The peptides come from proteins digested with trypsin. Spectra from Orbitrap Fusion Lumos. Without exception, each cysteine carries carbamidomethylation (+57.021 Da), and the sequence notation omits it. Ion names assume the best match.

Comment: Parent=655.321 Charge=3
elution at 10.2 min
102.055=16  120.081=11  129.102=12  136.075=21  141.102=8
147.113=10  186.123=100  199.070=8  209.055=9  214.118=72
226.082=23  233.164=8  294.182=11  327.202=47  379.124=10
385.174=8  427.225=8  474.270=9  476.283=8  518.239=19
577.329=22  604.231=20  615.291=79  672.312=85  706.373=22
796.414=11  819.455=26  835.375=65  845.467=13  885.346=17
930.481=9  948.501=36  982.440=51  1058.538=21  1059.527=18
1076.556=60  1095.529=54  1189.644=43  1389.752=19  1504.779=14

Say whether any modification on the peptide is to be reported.
No.

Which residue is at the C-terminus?
It is lysine (K).

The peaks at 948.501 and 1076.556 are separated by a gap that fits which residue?
The two peaks differ by 128.055; this matches glutamine (Q), residue mass 128.059.

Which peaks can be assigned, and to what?
147.113 = y1 +K, 476.283 = y4 +SNK, 577.329 = y5 +T, 706.373 = y6 +E, 819.455 = y7 +L, 948.501 = y8 +E, 1076.556 = y9 +Q, 1189.644 = y10 +I, 1389.752 = y12 +SL, 1504.779 = y13 +D, 796.414 = y14(2+) +S, 129.102 = y1-H2O, 930.481 = y8-H2O, 1058.538 = y9-H2O, 1059.527 = y9-NH3, 226.082 = b2-H2O, 102.055 = a1

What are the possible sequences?
ENESDSLIQELETSNKK
Probability correct: 99%

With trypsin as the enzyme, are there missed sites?
n = 1; after K16.

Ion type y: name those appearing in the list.
y1, y4, y5, y6, y7, y8, y9, y10, y12, y13 and y14.

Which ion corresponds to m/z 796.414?
m/z 796.414 = y14(2+); the last 14 residues (SDSLIQELETSNKK), charge 2+.